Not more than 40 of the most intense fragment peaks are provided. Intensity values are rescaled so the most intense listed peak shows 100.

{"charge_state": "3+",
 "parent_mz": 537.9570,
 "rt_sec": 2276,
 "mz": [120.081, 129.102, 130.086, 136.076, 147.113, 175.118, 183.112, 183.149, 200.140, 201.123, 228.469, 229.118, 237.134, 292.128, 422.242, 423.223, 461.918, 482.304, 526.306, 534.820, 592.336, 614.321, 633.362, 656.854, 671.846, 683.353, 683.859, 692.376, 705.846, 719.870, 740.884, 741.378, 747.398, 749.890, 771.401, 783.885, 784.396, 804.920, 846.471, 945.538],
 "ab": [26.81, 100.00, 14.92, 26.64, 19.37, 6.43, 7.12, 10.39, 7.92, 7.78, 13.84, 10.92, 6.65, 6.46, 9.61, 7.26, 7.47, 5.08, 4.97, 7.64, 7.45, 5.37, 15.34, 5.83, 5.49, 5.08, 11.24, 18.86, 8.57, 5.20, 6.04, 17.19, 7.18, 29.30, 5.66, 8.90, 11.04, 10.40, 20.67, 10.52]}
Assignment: LDAEDVIGSRRQPR
Chance of being right: 90%
Other possibilities: none
Modifications: none
Formula: C66H114N24O23
Theoretical neutral mass: 1610.8489 Da
Error: +0.2 ppm
Cleavages seen: 6 of 13
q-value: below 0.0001
Protein match: Proliferation marker protein Ki-67 (MKI67, P46013)
Taxon: Homo sapiens
Neutral mass: 1610.849 Da
Residues the ladder does not order: V6-P13
Ion assignments: 175.118: y1, 201.123: a2, 229.118: b2, 461.918: y12^3+, 526.306: y9-NH3^2+, 534.820: y9^2+, 592.336: y10^2+, 656.854: y11^2+, 683.859: y12-NH3^2+, 692.376: y12^2+, 740.884: y13-H2O^2+, 741.378: y13-NH3^2+, 749.890: y13^2+

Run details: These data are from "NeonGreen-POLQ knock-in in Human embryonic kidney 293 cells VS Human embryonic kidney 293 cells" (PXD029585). The sample originates from Homo sapiens. Recorded for this sample: strain: HEK-293T; material: nuclear extract; extract: mNeonGreen-Trap immunoprecipitation. Protease used: trypsin. Fragmentation: HCD; instrument: Orbitrap Exploris 480.